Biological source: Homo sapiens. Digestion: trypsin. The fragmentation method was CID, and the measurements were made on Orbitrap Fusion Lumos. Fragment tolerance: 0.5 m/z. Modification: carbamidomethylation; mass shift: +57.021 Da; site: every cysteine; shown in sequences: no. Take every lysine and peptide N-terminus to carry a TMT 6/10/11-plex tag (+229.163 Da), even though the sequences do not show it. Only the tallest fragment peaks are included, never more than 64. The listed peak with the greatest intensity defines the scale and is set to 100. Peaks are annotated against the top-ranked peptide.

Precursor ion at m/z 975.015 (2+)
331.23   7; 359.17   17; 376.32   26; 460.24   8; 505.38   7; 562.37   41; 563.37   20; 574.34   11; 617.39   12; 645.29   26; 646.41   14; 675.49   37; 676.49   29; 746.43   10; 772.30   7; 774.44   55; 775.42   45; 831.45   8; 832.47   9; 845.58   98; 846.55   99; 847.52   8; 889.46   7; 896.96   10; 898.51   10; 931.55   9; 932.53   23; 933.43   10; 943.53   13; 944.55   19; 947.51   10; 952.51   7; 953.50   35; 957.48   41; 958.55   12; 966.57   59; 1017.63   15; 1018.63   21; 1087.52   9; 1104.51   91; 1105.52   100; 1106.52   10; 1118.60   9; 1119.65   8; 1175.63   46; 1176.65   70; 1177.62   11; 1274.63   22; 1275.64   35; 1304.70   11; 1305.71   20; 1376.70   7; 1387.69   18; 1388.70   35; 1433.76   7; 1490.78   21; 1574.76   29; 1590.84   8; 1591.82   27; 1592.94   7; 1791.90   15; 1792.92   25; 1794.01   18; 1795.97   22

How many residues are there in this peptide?
16 residues in total.

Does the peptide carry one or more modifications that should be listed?
No reportable modification.

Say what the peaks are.
845.58 [y6]; 1104.51 [b10]; 774.44 [b6 or y5]; 1175.63 [y10]; 562.37 [y3]; 675.49 [y4]; 645.29 [b5]; 376.32 [y1]; 932.53 [b8]; 1274.63 [b12]; 563.37 [y3 M+1]; 1387.69 [b13]; 359.17 [b1]; 1017.63 [y8]; 646.41 [b5 M+1]; 943.53 [y7-NH3]; 617.39 [a5]; 574.34 [b4]; 1304.70 [y11]; 933.43 [b8 M+1]; 746.43 [a6]; 1118.60 [y9]; 831.45 [b7]; 1119.65 [y9 M+1]; 1590.84 [y15]; 460.24 [b2]; 505.38 [y2]; 331.23 [a1]

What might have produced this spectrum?
ETGGAEGTGDAVLGEK (0.99)